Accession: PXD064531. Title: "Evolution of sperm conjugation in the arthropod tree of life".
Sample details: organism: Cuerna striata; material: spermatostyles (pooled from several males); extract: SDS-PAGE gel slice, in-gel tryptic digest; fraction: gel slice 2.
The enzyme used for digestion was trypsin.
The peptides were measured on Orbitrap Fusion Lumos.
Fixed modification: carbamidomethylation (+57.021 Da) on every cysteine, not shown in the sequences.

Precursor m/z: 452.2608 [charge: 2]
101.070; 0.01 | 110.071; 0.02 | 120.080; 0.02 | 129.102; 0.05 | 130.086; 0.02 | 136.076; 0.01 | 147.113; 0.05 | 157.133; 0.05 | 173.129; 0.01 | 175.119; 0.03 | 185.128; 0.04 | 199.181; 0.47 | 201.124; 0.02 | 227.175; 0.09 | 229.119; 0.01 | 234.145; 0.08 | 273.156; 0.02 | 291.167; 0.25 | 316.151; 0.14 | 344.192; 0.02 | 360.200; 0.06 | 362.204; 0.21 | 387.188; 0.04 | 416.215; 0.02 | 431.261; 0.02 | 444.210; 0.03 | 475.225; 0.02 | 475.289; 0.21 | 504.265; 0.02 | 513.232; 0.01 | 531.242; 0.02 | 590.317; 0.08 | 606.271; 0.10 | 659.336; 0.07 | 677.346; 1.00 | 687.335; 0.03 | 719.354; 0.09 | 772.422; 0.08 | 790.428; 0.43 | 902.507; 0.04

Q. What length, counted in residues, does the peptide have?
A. 9 residues long.

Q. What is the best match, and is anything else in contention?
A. ILSDLAGSK - 0.99

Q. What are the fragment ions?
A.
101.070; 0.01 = n/a | 110.071; 0.02 = n/a | 120.080; 0.02 = n/a | 129.102; 0.05 = y1-H2O | 130.086; 0.02 = y1-NH3 | 136.076; 0.01 = n/a | 147.113; 0.05 = y1 | 157.133; 0.05 = internal-LA-CO | 173.129; 0.01 = internal-LS-CO | 175.119; 0.03 = n/a | 185.128; 0.04 = internal-LA | 199.181; 0.47 = a2 | 201.124; 0.02 = internal-LS | 227.175; 0.09 = b2 | 229.119; 0.01 = internal-DL | 234.145; 0.08 = y2 | 273.156; 0.02 = y3-H2O | 291.167; 0.25 = y3 | 316.151; 0.14 = internal-LSD | 344.192; 0.02 = y4-H2O | 360.200; 0.06 = n/a | 362.204; 0.21 = y4 | 387.188; 0.04 = internal-SDLA | 416.215; 0.02 = n/a | 431.261; 0.02 = n/a | 444.210; 0.03 = n/a | 475.225; 0.02 = n/a | 475.289; 0.21 = y5 | 504.265; 0.02 = n/a | 513.232; 0.01 = n/a | 531.242; 0.02 = n/a | 590.317; 0.08 = y6 | 606.271; 0.10 = n/a | 659.336; 0.07 = y7-H2O | 677.346; 1.00 = y7 | 687.335; 0.03 = n/a | 719.354; 0.09 = n/a | 772.422; 0.08 = y8-H2O | 790.428; 0.43 = y8 | 902.507; 0.04 = n/a

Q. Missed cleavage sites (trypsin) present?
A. None.

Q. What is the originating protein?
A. EF-hand domain-containing protein (g.12149, A0A1B6FKV5, Cuerna arida), residues 82 to 90.

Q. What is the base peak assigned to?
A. m/z 677.346 corresponds to y7, i.e. the last 7 residues (SDLAGSK), charge 1+.

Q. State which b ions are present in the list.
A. b2.